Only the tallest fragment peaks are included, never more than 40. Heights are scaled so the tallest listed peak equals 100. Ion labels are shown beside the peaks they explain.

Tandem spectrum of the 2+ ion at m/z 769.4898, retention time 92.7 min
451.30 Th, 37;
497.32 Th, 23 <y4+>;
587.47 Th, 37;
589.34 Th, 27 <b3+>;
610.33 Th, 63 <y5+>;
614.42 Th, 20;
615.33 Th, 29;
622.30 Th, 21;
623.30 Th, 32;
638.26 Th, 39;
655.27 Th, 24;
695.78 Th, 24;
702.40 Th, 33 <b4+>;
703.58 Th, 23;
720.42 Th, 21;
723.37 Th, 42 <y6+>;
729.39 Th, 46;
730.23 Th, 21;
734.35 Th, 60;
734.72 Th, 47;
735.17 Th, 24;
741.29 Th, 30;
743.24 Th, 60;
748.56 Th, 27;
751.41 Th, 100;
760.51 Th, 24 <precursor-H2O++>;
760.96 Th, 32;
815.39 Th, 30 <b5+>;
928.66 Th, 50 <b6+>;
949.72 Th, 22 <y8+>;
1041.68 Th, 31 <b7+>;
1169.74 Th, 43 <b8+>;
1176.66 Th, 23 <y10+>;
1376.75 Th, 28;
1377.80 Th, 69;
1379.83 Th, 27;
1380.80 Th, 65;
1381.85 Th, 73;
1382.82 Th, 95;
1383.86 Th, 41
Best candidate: (tmtpro)-GNLLILIQPPR (near certain, 99%)
Modifications: a TMTpro tag on the N-terminus
Mass error: -1.7 ppm
Backbone bonds with an ion: 7 of 10
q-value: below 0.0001
Species: Streptomyces formicae
Observed mass: 1536.965 Da

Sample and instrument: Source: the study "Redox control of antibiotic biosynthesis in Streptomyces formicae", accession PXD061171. The specimen is from Streptomyces formicae. The digest was prepared with trypsin. Measured on Orbitrap Eclipse (CID). Low-resolution MS/MS; allow 0.5 m/z on fragment masses.